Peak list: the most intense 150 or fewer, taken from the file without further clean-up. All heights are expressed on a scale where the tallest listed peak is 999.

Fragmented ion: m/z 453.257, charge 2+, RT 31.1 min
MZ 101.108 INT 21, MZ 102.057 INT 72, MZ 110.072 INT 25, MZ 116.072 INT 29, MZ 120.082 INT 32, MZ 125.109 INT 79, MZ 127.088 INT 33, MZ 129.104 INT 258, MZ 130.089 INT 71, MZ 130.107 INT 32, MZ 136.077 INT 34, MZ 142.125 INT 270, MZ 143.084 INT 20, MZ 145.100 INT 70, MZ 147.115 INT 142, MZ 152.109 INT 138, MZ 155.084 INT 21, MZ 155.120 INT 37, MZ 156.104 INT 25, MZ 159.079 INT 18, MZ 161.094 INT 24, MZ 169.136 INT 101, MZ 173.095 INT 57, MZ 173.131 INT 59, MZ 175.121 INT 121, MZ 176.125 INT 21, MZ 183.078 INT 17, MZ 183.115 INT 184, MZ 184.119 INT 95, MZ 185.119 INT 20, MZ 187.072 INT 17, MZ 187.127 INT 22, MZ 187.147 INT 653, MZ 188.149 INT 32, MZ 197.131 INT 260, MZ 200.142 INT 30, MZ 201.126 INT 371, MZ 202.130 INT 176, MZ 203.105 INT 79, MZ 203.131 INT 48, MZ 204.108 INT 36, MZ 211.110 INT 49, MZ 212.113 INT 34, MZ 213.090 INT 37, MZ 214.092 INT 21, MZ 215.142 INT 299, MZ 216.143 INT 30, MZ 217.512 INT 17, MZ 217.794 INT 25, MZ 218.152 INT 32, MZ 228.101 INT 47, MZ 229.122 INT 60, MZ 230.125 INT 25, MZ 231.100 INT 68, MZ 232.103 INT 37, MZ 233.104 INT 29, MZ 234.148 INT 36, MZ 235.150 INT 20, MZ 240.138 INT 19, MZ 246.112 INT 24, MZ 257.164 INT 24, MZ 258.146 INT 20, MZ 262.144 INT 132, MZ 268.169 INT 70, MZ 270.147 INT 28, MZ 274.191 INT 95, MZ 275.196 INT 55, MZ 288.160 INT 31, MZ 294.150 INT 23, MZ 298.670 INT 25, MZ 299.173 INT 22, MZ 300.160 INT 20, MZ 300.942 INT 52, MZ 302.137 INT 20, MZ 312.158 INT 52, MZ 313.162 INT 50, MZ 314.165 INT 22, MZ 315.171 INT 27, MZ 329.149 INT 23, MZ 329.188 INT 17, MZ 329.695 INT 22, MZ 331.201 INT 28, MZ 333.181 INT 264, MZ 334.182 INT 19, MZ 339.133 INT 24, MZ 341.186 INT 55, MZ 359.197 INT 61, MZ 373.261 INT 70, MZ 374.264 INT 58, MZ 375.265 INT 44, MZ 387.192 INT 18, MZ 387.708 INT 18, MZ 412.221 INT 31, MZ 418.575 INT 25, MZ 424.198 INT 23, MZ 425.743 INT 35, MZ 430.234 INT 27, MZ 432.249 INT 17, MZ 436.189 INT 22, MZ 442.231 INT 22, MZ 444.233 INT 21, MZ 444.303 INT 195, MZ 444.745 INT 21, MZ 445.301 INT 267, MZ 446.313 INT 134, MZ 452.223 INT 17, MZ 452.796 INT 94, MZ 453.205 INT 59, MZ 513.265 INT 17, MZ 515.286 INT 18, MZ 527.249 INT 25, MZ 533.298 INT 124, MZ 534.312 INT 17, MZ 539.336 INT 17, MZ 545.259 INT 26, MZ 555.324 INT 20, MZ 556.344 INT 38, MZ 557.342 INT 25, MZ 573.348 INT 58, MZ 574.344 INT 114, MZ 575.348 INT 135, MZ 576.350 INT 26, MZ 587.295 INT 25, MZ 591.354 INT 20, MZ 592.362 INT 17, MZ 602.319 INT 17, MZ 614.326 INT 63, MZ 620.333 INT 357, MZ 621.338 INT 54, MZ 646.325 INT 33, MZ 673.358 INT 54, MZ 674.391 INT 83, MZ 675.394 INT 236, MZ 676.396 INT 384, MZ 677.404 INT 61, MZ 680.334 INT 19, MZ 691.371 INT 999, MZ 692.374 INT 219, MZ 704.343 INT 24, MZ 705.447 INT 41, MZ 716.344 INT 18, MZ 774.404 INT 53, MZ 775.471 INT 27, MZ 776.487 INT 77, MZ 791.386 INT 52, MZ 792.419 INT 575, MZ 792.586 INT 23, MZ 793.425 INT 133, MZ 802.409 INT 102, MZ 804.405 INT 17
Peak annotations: [(147.115, "y1 +K"), (262.144, "y2 +D"), (333.181, "y3 +A"), (533.298, "y5 +SI"), (620.333, "y6 +S"), (691.371, "y7 +A"), (792.419, "y8 +T"), (215.142, "b2 +LT"), (129.104, "y1-H2O"), (130.089, "y1-NH3"), (315.171, "y3-H2O"), (515.286, "y5-H2O"), (258.146, "y5-H2O 2+"), (602.319, "y6-H2O"), (673.358, "y7-H2O"), (774.404, "y8-H2O"), (387.708, "y8-H2O 2+"), (197.131, "b2-H2O"), (268.169, "b3-H2O"), (442.231, "b5-H2O"), (555.324, "b6-H2O"), (187.147, "a2"), (444.745, "precursor-NH3 2+"), (145.100, "internal TA-CO"), (155.084, "internal TA-H2O"), (159.079, "internal AS"), (173.095, "internal TA"), (173.131, "internal SI-CO"), (183.115, "internal SI-H2O"), (187.072, "internal AD"), (201.126, "internal SI"), (228.101, "internal ASS-H2O"), (246.112, "internal ASS"), (270.147, "internal SSI-H2O"), (288.160, "internal SSI"), (300.160, "internal IAD"), (359.197, "internal ASSI"), (387.192, "internal SIAD"), (101.108, "K immonium"), (130.107, "y1-H2O isotope"), (188.149, "a2 isotope"), (216.143, "b2 isotope"), (334.182, "y3 isotope"), (621.338, "y6 isotope"), (692.374, "y7 isotope"), (793.425, "y8 isotope")]
Sequence: LTASSIADK
Reliability: firm
Alternative assignments: none in contention
Modifications: none
Calculated mass: 904.4866 Da
Share of listed intensity explained: 52%
Source protein: Global transcriptional regulator CodY (codY, A0A2R8A0Y0)
Residues: 207-215
Precursor neutral mass: 904.499 Da

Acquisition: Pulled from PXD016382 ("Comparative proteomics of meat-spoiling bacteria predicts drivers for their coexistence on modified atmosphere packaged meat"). Recorded for this sample: material: bacterial cells; medium: meat simulation medium; time: exponential growth phase. enzyme=trypsin. Setup: Q Exactive HF-X, HCD.